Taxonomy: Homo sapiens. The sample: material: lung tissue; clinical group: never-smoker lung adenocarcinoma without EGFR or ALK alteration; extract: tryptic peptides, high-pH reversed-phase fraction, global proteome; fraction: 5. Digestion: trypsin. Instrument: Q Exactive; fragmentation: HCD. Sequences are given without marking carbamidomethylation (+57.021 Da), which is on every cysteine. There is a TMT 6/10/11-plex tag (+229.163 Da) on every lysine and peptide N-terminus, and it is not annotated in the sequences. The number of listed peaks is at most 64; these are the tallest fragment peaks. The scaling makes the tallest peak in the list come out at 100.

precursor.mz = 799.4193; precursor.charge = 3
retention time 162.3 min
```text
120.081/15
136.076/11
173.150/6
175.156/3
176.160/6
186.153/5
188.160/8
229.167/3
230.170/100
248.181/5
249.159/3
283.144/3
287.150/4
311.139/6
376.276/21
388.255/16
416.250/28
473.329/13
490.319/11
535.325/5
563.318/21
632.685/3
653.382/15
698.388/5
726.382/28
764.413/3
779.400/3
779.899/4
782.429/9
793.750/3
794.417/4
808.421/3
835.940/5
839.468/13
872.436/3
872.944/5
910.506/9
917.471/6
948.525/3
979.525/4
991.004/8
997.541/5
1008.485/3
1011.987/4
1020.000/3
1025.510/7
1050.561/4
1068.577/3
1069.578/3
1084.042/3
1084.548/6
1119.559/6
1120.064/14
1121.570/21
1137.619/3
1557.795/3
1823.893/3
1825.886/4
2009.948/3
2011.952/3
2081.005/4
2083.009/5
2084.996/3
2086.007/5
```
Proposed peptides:
1) WFYIASAFRNEEYNK, confident, 99%
Modified residues: only the fixed ones
Elemental formula: C108[13C]8H164N24[15N]2O29
Theoretical neutral mass: 2395.2367 Da
Explained intensity: 71%
Backbone bonds with an ion: 12 of 14
Observed mass: 2395.236 Da
Marked peaks: imm(F) 120.081 | imm(Y) 136.076 | cleaved tag 230.170 | int FY-CO 283.144 | int FY 311.139 | y1+ 376.276 | a1+ 388.255 | b1+ 416.250 | y2+ 490.319 | a2+ 535.325 | b2+ 563.318 | y3+ 653.382 | a3+ 698.388 | b3+ 726.382 | y4-H2O+ 764.413 | y11++ 779.400 | y11++ 13C 779.899 | y4+ 782.429 | precursor-NH3+++ 793.750 | y12++ 835.940 | b4+ 839.468 | b12++ 872.436 | b12++ 13C 872.944 | b5+ 910.506 | y13++ 917.471 | b6-H2O+ 979.525 | y14++ 991.004 | b6+ 997.541 | y6-NH3+ 1008.485 | y6+ 1025.510 | b7-H2O+ 1050.561 | b7+ 1068.577 | b7+ 13C 1069.578 | y11+ 1557.795